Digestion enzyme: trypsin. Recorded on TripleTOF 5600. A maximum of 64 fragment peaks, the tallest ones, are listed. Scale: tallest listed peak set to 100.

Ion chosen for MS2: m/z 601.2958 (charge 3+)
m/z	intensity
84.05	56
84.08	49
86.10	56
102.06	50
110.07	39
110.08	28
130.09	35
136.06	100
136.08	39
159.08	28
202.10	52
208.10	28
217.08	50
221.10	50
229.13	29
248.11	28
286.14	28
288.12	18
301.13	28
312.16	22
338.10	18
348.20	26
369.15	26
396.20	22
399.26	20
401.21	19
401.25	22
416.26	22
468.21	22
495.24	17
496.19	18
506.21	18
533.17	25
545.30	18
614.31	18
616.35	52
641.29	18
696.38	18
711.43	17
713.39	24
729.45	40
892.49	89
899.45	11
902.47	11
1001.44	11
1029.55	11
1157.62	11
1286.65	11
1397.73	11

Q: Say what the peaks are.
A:
- 892.49: y7
- 86.10: imm(L/I)
- 102.06: imm(E)
- 110.07: imm(H)
- 136.08: imm(Y)
- 159.08: b2
- 416.26: y3
- 288.12: b3
- 545.30: y4
- 1029.55: y8
- 1157.62: y9
- 1286.65: y10

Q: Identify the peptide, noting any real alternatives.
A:
#1 ASEVEEQHYLAELQR, very strong, 99%

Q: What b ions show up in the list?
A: b2 and b3.

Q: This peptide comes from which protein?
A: SIS domain-containing protein (FXN67_14010, A0A485VQE8), residues 172 to 186 (not unique: other genes encoding it, 11).

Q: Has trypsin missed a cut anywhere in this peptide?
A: None present.

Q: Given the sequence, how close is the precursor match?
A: The expected m/z is 601.2954, making the error +0.7 ppm.